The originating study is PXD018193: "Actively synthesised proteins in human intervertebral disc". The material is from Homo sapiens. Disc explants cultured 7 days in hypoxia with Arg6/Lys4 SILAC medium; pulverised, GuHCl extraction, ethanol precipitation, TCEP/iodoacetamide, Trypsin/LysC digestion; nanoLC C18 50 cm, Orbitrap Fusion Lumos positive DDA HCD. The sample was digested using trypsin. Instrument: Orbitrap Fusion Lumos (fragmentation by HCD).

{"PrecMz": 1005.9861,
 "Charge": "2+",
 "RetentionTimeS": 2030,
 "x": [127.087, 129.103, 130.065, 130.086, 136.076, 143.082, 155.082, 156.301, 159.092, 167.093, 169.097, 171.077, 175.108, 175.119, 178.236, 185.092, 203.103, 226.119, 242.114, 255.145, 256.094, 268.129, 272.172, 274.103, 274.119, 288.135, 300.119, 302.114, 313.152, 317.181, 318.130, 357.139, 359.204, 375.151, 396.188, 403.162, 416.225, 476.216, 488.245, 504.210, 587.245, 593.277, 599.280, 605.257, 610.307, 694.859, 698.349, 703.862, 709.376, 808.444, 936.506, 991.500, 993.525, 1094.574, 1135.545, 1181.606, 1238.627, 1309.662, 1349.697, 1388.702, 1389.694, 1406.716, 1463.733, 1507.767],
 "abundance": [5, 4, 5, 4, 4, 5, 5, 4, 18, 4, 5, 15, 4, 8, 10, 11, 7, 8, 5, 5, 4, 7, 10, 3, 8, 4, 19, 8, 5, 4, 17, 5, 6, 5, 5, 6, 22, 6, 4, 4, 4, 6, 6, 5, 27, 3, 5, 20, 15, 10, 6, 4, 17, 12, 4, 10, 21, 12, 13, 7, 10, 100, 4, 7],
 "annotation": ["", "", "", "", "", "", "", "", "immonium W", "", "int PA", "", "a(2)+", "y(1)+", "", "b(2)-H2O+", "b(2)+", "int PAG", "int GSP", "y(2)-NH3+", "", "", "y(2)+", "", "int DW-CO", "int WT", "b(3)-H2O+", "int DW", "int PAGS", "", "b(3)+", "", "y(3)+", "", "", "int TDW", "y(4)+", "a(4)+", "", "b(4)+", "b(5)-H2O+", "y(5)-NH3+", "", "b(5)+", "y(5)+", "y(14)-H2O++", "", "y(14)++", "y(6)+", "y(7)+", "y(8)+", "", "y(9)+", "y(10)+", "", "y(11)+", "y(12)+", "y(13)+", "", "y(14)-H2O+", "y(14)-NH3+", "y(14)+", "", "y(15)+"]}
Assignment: TTDWTPAGSTGQVVH[Carbamidomethyl]GSPR, high, 90%
Calculated mass: 2009.9555 Da; Precursor mass error: +1.1 ppm; Matched intensity: 78%; Protein's organism: Homo sapiens; Measured neutral mass: 2009.958 Da